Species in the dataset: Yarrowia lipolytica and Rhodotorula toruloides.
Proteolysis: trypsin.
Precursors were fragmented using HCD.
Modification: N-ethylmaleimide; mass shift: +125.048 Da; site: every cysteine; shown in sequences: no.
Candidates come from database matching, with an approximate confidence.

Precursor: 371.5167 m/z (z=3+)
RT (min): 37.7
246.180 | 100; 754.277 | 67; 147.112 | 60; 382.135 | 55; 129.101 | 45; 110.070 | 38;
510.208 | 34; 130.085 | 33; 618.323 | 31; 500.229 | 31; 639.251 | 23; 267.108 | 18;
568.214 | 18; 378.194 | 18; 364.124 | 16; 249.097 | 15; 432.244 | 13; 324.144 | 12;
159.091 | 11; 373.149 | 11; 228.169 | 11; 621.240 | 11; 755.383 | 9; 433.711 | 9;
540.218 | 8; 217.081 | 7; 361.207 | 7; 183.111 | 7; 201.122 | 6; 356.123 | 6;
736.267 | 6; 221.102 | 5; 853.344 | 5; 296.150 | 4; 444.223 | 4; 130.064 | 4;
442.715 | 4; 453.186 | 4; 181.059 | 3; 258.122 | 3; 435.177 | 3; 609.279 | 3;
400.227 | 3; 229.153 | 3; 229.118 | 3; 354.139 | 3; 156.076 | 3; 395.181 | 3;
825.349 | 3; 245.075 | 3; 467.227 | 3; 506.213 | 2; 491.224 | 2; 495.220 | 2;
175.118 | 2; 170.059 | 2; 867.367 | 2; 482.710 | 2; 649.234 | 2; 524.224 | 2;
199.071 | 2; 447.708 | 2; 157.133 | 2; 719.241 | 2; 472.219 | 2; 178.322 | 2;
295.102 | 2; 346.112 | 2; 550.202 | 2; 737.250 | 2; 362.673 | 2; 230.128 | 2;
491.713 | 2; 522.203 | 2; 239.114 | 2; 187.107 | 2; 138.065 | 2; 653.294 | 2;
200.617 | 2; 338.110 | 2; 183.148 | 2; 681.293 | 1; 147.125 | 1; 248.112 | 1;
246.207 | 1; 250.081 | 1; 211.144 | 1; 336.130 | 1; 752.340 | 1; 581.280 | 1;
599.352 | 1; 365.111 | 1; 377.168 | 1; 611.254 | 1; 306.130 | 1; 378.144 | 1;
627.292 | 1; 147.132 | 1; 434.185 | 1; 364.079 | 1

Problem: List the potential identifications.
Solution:
  LDEHWADVK	high, 99%

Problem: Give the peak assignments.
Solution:
y1+ +K: 147.112
y2+ +V: 246.180
y3+ +D: 361.207
y4+ +A: 432.244
y5+ +W: 618.323
y6+ +H: 755.383
y6++: 378.194
y7++ +E: 442.715
y8++ +D: 500.229
b2+ +LD: 229.118
b4+ +EH: 495.220
b4++: 248.112
b5+ +W: 681.293
b6+ +A: 752.340
b7+ +D: 867.367
b7++: 434.185
y1-H2O+: 129.101
y1-NH3+: 130.085
y2-H2O+: 228.169
y2-NH3+: 229.153
y7-H2O++: 433.711
y8-H2O++: 491.224
y8-NH3++: 491.713
a2+: 201.122
a4+: 467.227
internal DE-CO: 217.081
internal WA-CO: 230.128
internal EH-CO: 239.114
internal DE: 245.075
internal EH-H2O: 249.097
internal WA: 258.122
internal EH: 267.108
internal HW-CO: 296.150
internal HW: 324.144
internal DEH-H2O: 364.124
internal WAD: 373.149
internal DEH: 382.135
internal HWA: 395.181
internal EHW-H2O: 435.177
internal EHW: 453.186
internal WADV: 472.219
internal HWAD: 510.208
internal EHWA: 524.224
internal DEHW: 568.214
H immonium: 110.070
W immonium: 159.091

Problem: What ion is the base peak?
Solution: The peak at m/z 246.180 belongs to y2+, i.e. the last 2 residues (VK), charge 1+.

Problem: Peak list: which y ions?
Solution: y1, y2, y3, y4, y5, y6, y7 and y8.

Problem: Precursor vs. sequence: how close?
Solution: Using the theoretical m/z of 371.5172, one obtains an error of -1.4 ppm.

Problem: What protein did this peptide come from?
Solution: Endoribonuclease YSH1 (Rt10032_c09g3996, A0A511KHX4, Rhodotorula toruloides), residues 775 to 783 (shared; other genes: 2).